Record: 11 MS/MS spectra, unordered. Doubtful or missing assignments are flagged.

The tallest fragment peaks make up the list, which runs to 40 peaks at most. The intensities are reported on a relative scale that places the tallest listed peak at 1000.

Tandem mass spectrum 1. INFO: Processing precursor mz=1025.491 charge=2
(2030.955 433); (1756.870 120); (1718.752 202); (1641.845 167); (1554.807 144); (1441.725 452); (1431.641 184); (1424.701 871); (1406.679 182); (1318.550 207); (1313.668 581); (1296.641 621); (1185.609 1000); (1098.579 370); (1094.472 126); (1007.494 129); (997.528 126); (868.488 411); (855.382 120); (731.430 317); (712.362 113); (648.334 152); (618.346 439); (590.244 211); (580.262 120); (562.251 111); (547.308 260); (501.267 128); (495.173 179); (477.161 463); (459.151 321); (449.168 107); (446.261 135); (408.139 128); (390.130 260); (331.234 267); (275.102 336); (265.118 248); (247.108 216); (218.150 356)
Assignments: no ion series assigned
Candidate: unidentified

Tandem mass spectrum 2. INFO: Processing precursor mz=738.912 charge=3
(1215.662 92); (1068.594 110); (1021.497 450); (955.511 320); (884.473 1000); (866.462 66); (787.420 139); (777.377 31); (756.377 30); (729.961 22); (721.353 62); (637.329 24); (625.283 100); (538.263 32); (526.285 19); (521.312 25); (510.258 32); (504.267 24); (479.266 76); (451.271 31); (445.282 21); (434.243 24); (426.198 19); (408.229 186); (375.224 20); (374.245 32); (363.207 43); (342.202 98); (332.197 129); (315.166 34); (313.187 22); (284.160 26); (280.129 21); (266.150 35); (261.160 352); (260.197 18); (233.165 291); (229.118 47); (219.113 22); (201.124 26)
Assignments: no ion series assigned
Candidate: none found

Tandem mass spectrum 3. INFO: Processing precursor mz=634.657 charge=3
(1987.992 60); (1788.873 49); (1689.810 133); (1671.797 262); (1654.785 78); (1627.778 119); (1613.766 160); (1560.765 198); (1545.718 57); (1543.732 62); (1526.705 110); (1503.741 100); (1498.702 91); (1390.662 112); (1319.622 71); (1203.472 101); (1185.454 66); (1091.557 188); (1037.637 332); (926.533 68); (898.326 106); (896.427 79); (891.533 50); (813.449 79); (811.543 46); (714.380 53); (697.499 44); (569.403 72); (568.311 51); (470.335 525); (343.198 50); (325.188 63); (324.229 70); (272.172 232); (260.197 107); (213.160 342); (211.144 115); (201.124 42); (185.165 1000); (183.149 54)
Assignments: no ion series assigned
Candidate: unassigned

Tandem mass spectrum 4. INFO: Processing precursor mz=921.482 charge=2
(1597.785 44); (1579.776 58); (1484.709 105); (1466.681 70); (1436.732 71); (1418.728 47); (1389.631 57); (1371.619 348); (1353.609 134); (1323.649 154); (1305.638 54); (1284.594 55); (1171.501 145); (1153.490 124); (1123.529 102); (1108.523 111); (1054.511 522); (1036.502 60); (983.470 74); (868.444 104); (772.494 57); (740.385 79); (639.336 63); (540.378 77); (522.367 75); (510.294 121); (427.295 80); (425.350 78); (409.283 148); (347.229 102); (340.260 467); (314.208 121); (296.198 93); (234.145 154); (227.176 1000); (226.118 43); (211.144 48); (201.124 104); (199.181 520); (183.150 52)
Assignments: 234.145 y(2), 201.124 b(2), 314.208 b(3), 427.295 b(4), 296.198 b(3)-18, 409.283 b(4)-18, 1036.502 b(9)-17
Candidate: SLLLTNYM(ox)TELLEASK
Conf.: 55%
Runners-up: another sequence or form 45%

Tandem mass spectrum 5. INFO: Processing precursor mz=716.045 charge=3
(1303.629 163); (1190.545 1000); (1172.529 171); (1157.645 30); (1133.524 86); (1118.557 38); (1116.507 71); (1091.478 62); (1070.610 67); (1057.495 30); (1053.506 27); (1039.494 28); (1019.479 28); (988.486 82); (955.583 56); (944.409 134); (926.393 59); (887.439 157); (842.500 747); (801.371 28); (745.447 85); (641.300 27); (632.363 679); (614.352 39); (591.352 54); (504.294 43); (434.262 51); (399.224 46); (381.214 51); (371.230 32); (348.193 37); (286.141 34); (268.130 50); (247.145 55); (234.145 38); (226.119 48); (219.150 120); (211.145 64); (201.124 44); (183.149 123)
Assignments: no ion series assigned
Candidate: no reliable match

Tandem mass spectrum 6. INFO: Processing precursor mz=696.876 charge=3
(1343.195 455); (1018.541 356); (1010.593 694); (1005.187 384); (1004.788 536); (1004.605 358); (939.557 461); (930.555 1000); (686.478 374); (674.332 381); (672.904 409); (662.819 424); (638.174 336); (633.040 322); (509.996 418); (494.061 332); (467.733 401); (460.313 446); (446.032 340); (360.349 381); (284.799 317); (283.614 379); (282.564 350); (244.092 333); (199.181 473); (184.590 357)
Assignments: no ion series assigned
Candidate: unidentified

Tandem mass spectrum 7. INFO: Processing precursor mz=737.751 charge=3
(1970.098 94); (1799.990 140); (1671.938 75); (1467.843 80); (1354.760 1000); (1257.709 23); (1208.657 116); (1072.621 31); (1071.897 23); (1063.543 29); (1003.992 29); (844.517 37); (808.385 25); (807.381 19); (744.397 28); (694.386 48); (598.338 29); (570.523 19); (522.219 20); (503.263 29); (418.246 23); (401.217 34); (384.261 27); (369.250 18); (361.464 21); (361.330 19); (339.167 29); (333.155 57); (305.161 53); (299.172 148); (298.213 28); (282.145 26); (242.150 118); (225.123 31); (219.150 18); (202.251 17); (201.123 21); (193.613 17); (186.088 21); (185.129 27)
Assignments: no ion series assigned
Candidate: unidentified

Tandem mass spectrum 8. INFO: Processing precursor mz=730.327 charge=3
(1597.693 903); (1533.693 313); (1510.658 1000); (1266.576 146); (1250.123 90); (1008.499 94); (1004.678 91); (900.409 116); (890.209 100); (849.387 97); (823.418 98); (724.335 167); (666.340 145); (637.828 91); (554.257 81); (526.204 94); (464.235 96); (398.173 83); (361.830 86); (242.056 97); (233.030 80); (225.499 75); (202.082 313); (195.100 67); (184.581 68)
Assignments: no ion series assigned
Candidate: unidentified

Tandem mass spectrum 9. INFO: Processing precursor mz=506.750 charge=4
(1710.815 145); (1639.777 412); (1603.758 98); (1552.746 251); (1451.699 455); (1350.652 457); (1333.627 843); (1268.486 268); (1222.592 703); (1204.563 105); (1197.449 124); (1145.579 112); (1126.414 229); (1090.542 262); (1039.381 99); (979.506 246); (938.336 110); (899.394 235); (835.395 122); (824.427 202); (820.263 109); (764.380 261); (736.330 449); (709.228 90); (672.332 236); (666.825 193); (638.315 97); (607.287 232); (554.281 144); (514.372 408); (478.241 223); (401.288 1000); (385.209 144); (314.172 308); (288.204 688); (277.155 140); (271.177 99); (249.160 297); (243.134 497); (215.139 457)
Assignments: no ion series assigned
Candidate: unassigned

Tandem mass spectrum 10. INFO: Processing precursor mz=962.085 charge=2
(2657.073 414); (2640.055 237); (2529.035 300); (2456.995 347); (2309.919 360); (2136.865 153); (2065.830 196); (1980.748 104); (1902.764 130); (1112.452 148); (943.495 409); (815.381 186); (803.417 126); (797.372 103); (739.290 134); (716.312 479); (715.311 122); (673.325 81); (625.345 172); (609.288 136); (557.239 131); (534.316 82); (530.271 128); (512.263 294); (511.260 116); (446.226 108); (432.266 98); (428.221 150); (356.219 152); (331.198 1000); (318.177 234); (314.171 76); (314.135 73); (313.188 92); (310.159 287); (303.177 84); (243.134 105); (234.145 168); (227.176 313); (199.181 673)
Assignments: no ion series assigned
Candidate: no reliable match

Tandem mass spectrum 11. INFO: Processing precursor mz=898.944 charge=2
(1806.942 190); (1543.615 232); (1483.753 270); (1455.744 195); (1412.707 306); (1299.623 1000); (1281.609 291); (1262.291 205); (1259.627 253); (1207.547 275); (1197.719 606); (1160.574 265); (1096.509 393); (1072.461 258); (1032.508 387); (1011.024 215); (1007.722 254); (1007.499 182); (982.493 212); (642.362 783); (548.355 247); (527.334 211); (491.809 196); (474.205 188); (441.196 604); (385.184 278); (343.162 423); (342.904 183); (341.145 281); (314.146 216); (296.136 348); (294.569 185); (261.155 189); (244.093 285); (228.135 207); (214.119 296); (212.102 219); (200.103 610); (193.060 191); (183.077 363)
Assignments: no ion series assigned
Candidate: no reliable match

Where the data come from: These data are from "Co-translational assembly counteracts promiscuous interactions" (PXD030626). The material is from Saccharomyces cerevisiae. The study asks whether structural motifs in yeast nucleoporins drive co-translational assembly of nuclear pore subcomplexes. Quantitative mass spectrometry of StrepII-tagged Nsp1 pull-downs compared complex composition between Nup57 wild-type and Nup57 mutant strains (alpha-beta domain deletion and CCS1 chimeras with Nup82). Protein cleavage by trypsin. Instrument | Orbitrap Fusion Lumos. The peak lists were processed by MaxQuant, which moves fragments of known charge to their 1+ m/z.